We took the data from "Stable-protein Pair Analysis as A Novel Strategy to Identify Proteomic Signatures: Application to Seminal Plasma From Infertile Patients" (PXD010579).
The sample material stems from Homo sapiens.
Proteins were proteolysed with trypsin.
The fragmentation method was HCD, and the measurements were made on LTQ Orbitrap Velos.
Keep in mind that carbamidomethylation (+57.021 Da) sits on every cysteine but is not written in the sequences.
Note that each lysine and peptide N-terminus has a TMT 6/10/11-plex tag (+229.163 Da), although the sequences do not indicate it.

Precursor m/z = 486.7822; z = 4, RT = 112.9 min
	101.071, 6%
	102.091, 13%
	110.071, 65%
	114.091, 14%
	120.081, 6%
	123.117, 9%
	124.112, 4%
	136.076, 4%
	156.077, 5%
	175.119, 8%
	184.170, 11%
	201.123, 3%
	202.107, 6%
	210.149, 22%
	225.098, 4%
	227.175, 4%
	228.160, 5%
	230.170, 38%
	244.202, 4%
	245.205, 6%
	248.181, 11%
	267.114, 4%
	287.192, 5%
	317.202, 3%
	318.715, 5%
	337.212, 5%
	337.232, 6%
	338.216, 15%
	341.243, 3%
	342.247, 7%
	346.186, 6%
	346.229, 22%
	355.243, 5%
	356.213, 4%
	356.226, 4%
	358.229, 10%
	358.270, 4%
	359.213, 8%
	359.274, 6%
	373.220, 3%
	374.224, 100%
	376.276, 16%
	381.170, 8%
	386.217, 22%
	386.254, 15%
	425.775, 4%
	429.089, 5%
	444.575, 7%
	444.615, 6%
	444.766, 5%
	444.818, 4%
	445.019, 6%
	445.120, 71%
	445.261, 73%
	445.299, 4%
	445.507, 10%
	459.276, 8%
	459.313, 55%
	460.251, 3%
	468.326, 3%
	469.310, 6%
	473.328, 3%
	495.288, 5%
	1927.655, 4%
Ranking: none found
Precursor neutral mass: 1943.100 Da